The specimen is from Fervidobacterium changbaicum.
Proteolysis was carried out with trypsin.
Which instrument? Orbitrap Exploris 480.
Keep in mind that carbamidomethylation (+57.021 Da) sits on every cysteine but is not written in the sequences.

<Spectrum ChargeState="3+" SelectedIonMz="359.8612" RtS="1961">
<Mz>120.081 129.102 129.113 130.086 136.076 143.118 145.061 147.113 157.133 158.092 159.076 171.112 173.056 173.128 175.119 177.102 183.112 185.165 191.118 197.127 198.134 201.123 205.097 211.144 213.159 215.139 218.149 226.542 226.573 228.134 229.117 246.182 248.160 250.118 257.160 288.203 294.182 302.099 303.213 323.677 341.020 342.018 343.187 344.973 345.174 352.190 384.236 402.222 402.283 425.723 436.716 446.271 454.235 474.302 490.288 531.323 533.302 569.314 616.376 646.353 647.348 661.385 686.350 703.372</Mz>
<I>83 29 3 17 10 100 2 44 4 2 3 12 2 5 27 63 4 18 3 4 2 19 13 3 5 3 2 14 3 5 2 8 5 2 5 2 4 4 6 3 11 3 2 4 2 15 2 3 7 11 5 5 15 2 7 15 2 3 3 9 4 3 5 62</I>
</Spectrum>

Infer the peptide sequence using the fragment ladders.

The precursor ion at m/z 359.8612 carries charge 3+, so its neutral mass is 1076.562 Da.

y series | from C-terminus | start H2O + H+ (19.018):
y1 175.119: +156.101 = R
y2 303.213: +128.094 = K
y3 402.283: +99.070 = V
y4 531.323: +129.040 = E
y5 646.353: +115.030 = D
y6 703.372: +57.019 = G
From the last y ion to the intact peptide (MH+): 374.20 = residues not identified by this step

b series, N-terminal residue first, counted from a proton (1.007):
b2 171.112: +170.105 = possibly A + V, or G + L/I (order not shown)
b3 228.134: +57.022 = G

Joining the ladders at b 228.134 and y 703.372: 147.07 = F

What the steps support is [gap 170.105]GFGDEVKR; they leave the rest open.

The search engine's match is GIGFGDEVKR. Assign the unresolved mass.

170.105: GI, 170.106 by calculation
Calculated mass 1076.561 Da; observed 1076.562 Da.

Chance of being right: 0.99
Fragment ions: 120.081: imm F; 129.113: imm R; 143.118: a2; 145.061: internal-GD-CO; 158.092: y1-NH3; 171.112: b2; 173.056: internal-GD; 175.119: y1; 177.102: internal-GF-CO; 201.123: internal-EV-CO; 205.097: internal-GF; 228.134: b3; 229.117: internal-EV; 257.160: y4-H2O 2+; 302.099: internal-GDE; 303.213: y2; 323.677: y5 2+; 343.187: y6-H2O 2+; 352.190: y6 2+; 402.283: y3; 425.723: y7 2+; 454.235: y8 2+; 531.323: y4; 646.353: y5; 686.350: y6-NH3; 703.372: y6